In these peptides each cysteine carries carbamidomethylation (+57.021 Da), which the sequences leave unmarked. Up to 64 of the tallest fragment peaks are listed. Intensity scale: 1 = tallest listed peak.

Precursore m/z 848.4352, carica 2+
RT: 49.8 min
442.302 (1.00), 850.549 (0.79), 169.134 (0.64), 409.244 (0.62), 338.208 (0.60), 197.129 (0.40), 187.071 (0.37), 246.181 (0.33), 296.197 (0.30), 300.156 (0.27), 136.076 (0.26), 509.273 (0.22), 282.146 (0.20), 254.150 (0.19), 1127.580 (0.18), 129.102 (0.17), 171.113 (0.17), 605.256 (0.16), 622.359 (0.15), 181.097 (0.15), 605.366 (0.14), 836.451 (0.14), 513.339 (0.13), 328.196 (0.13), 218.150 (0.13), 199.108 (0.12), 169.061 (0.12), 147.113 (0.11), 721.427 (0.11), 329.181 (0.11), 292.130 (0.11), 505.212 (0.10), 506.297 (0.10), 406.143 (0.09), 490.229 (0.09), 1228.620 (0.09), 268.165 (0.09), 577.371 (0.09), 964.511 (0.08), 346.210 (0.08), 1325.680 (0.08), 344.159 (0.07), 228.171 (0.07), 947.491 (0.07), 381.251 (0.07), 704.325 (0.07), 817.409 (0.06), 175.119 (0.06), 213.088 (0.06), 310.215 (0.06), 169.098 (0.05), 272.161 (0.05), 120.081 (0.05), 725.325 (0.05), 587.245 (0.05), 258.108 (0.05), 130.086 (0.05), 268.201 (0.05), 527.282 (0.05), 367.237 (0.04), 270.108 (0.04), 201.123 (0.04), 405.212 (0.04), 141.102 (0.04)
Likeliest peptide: EGLAPTYQDVLYQAK (confidence 0.99)
Elemental formula: C77H118N18O25; Neutral mass: 1694.856 Da; Cleavage: one end was not made by the enzyme; Order taken from the database: E1-G2
Identified fragments: [(129.102, "y1-H2O"), (130.086, "y1-NH3"), (136.076, "imm. Y"), (147.113, "y1"), (169.061, "b2-H2O"), (187.071, "b2"), (201.123, "y2-NH3"), (218.150, "y2"), (272.161, "a3"), (282.146, "b3-H2O"), (300.156, "b3"), (328.196, "y3-H2O"), (329.181, "y3-NH3"), (346.210, "y3"), (405.212, "internal LYQ"), (490.229, "internal PTYQ"), (509.273, "y4"), (605.256, "internal PTYQD"), (622.359, "y5"), (704.325, "internal PTYQDV"), (721.427, "y6"), (836.451, "y7"), (947.491, "y8-NH3"), (964.511, "y8"), (1127.580, "y9"), (1228.620, "y10"), (1325.680, "y11")]

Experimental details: The sample analysed here came from Mus musculus. enzyme=trypsin. Note that the instrument was Q Exactive HF.